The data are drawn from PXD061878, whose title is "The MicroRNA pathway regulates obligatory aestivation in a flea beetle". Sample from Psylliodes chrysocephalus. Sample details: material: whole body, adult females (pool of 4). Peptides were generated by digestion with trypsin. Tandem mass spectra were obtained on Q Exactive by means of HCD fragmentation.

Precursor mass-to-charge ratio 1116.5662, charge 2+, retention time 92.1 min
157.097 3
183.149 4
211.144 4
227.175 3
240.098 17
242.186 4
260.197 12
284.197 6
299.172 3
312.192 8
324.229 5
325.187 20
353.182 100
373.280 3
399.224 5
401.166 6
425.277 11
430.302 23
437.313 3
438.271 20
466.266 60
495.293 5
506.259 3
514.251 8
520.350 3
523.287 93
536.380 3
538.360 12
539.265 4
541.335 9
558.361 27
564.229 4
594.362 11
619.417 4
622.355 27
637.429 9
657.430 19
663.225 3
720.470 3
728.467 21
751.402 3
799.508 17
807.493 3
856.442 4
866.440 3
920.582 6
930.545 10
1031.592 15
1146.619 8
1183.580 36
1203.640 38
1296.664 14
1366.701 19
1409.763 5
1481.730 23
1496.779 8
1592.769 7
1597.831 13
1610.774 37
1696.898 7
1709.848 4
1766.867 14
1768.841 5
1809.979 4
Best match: [-17.0265]-QQLLGVEDYGDTMAAVQGLLK (confident)
Chemical formula: C98H158N24O33S; Mass error: +1.6 ppm; Bond coverage: 18 of 20; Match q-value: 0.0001; From protein: Spectrin alpha chain (PSYICH_LOCUS6512, A0A9P0G8J2); Location: 1838-1858; Species: Psylliodes chrysocephalus; Stretches of unproven order: Q1-Q2, L20-K21
Labelled peaks: b3 353.18 | b5 523.29 | b4 466.27 | y12 1203.64 | y15 1610.77 | b6 622.36 | y5 558.36 | y4 430.30 | y14 1481.73 | y7 728.47 | a4 438.27 | a3 325.19 | y6 657.43 | y13 1366.70 | y8 799.51 | b2 240.10 | y10 1031.59 | y17 1766.87 | y2 260.20 | a6 594.36 | y9 930.55 | y5-NH3 541.34 | y11 1146.62 | y15-H2O 1592.77 | internal-GVED 401.17 | internal-LLG 284.20 | internal-LGVE 399.22 | a5 495.29 | y16 1709.85 | y2-H2O 242.19 | b7 751.40 | b5-NH3 506.26 | internal-LL 227.18 | internal-AVQ 299.17 | internal-GV 157.10 | y3 373.28